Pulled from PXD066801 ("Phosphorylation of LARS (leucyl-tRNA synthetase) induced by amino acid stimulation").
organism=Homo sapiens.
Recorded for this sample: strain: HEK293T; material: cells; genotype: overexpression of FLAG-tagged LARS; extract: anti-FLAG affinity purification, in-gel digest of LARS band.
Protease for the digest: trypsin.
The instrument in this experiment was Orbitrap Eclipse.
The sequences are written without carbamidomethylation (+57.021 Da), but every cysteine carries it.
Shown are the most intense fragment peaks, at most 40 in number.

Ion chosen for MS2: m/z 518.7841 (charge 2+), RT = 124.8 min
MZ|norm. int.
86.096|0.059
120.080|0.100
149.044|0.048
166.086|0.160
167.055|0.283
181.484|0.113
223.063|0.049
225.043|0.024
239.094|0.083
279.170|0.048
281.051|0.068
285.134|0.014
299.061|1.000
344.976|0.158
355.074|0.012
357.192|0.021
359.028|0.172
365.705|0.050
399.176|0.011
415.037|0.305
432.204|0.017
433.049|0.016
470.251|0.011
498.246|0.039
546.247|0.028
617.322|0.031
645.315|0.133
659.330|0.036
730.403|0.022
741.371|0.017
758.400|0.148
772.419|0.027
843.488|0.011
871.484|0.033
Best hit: VNFHFILF
Confidence: 98%
Modifications: none
Elemental formula: C54H73N11O10
Calculated monoisotopic mass: 1035.5542 Da
Matched intensity: 26%
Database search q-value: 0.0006
Protein match: Ubiquitin carboxyl-terminal hydrolase isozyme L1 (UCHL1, P09936)
Protein's organism: Homo sapiens
Precursor neutral mass: 1035.554 Da
Termini: one end was not made by the enzyme
Stretches of unproven order: V1-H4
Peak identities: y1 at 166.086, y2 at 279.170, b4 at 498.246, b5 at 645.315, b6 at 758.400, b7 at 871.484, b6-NH3 at 741.371, a4 at 470.251, a5 at 617.322, a6 at 730.403, a7 at 843.488, internal-NFH at 399.176, internal-FHF at 432.204, internal-NFHF at 546.247, imm L/I at 86.096, imm F at 120.080